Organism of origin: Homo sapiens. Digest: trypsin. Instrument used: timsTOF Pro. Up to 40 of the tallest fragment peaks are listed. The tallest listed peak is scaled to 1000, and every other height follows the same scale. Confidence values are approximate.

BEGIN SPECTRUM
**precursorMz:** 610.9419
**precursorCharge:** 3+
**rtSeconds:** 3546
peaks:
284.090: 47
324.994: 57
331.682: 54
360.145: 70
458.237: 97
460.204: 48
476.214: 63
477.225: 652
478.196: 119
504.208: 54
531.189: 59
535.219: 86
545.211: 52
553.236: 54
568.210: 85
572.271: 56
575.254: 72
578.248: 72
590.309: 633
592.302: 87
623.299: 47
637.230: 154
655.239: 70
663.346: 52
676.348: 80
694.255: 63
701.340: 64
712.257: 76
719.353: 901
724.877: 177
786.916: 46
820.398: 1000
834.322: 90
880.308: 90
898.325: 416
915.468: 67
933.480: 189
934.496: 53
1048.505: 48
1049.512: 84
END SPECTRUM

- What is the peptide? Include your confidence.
  1) M[+15.9949]TN[+0.9840]GFSGADLTEIC[+71.0371]QR	0.95

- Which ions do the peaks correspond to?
  - y7-H2O²⁺, 458.237
- y3-NH3, 460.204
- y3, 477.225
- b5-CH4SO, 504.208
- b5, 568.210
- y4, 590.309
- y11-H2O²⁺, 623.299
- b6-H2O, 637.230
- b6, 655.239
- b7-H2O, 694.255
- y5-H2O, 701.340
- b7, 712.257
- y5, 719.353
- y6, 820.398
- b9-CH4SO, 834.322
- b9-H2O, 880.308
- b9, 898.325
- y7-H2O, 915.468
- y7, 933.480
- y8, 1048.505

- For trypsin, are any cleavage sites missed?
  Count: 0.